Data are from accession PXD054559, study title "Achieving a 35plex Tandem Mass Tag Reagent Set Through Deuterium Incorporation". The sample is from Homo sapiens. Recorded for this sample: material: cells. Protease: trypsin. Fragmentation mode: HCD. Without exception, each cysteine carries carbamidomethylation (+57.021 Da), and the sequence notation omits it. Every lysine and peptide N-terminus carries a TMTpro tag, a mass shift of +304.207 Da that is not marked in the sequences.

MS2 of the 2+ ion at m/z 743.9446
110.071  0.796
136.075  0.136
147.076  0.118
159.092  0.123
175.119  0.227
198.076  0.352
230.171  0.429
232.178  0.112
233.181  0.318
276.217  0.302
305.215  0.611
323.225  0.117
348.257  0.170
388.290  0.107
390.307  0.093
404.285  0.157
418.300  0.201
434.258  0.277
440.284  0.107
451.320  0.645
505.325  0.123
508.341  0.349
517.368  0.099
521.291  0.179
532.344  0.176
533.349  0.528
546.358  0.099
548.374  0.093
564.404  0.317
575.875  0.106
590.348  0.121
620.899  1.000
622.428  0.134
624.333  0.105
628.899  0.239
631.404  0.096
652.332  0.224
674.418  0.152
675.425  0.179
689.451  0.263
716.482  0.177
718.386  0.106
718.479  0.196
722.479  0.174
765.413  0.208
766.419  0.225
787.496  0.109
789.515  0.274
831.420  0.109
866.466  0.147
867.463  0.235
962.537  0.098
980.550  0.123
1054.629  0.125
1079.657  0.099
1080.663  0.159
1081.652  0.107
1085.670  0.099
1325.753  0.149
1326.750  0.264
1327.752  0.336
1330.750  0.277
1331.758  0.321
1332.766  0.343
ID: ESMLTLGK, high, 99%
Modified residues: only the fixed ones
Formula: C53[13C]14H117N11[15N]4O19S
Theoretical neutral mass: 1485.8722 Da
Precursor mass error: +1.6 ppm
Share of listed intensity explained: 20%
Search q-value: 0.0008
From protein: Tyrosyl-DNA phosphodiesterase 1 (TDP1, Q9NUW8)
Species: Homo sapiens
Precursor neutral mass: 1485.875 Da
Peak identities:
110.071  0.796 "n/a"
136.075  0.136 "n/a"
147.076  0.118 "n/a"
159.092  0.123 "n/a"
175.119  0.227 "n/a"
198.076  0.352 "n/a"
230.171  0.429 "n/a"
232.178  0.112 "n/a"
233.181  0.318 "n/a"
276.217  0.302 "n/a"
305.215  0.611 "tag ion"
323.225  0.117 "n/a"
348.257  0.170 "n/a"
388.290  0.107 "n/a"
390.307  0.093 "n/a"
404.285  0.157 "n/a"
418.300  0.201 "n/a"
434.258  0.277 "b1"
440.284  0.107 "n/a"
451.320  0.645 "y1"
505.325  0.123 "n/a"
508.341  0.349 "y2"
517.368  0.099 "n/a"
521.291  0.179 "b2"
532.344  0.176 "n/a"
533.349  0.528 "n/a"
546.358  0.099 "n/a"
548.374  0.093 "n/a"
564.404  0.317 "n/a"
575.875  0.106 "n/a"
590.348  0.121 "n/a"
620.899  1.000 "n/a"
622.428  0.134 "n/a"
624.333  0.105 "a3"
628.899  0.239 "n/a"
631.404  0.096 "n/a"
652.332  0.224 "b3"
674.418  0.152 "n/a"
675.425  0.179 "n/a"
689.451  0.263 "n/a"
716.482  0.177 "n/a"
718.386  0.106 "n/a"
718.479  0.196 "n/a"
722.479  0.174 "y4"
765.413  0.208 "b4"
766.419  0.225 "n/a"
787.496  0.109 "n/a"
789.515  0.274 "n/a"
831.420  0.109 "n/a"
866.466  0.147 "b5"
867.463  0.235 "n/a"
962.537  0.098 "n/a"
980.550  0.123 "n/a"
1054.629  0.125 "n/a"
1079.657  0.099 "n/a"
1080.663  0.159 "n/a"
1081.652  0.107 "n/a"
1085.670  0.099 "n/a"
1325.753  0.149 "n/a"
1326.750  0.264 "n/a"
1327.752  0.336 "n/a"
1330.750  0.277 "n/a"
1331.758  0.321 "n/a"
1332.766  0.343 "n/a"